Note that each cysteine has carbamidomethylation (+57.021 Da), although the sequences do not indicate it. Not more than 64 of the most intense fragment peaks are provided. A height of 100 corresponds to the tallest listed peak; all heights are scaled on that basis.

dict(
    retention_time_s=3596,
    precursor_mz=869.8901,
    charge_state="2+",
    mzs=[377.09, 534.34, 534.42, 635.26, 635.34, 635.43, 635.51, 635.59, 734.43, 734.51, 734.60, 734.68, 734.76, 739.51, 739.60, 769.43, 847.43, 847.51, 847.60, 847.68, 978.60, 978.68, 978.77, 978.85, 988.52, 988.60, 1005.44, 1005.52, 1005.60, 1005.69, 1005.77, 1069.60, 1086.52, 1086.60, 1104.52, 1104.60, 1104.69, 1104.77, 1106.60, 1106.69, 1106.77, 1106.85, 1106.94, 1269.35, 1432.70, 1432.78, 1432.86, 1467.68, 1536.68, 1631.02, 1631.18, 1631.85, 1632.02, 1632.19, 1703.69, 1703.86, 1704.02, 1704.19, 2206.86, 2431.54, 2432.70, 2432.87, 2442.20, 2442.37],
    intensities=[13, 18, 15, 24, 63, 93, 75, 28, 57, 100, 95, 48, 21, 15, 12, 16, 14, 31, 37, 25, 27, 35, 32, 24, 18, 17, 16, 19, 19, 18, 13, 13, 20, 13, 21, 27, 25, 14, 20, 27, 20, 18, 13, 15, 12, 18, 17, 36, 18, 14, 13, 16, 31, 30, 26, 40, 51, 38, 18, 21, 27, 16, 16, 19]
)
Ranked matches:
- SDSNNDQMIVTNLCK: high
Molecular formula: C68H115N21O28S2
Mass error: -0.3 ppm
Explained intensity: 24%
Measured neutral mass: 1737.766 Da
Stretches of unproven order: S1-D2, S3-D6, N12-L13, C14-K15
Ion assignments:
- 534.34: y4
- 635.43: y5
- 734.51: y6
- 847.60: y7
- 978.68: y8
- 988.52: b9-NH3
- 1005.52: b9
- 1086.52: b10-H2O
- 1104.60: b10
- 1106.69: y9
- 1432.78: b13
- 1536.68: y13

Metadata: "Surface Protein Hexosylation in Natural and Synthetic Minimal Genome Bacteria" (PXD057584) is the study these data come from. Organisms in this study: Mycoplasmoides genitalium G37 and Mycoplasma mycoides subsp. capri str. GM12. Experimental condition: strain: JCVI-Syn3A; material: membrane-enriched cell fraction; genotype: synthetic minimal genome; medium: SP4 medium with 3 mg/mL maltose; time: stationary phase; extract: trypsin/Lys-C digest, C18 cleanup. Protease for the digest: trypsin. The peptides were measured on LTQ Orbitrap Velos Pro. Expect fragment mass errors of up to 0.5 m/z.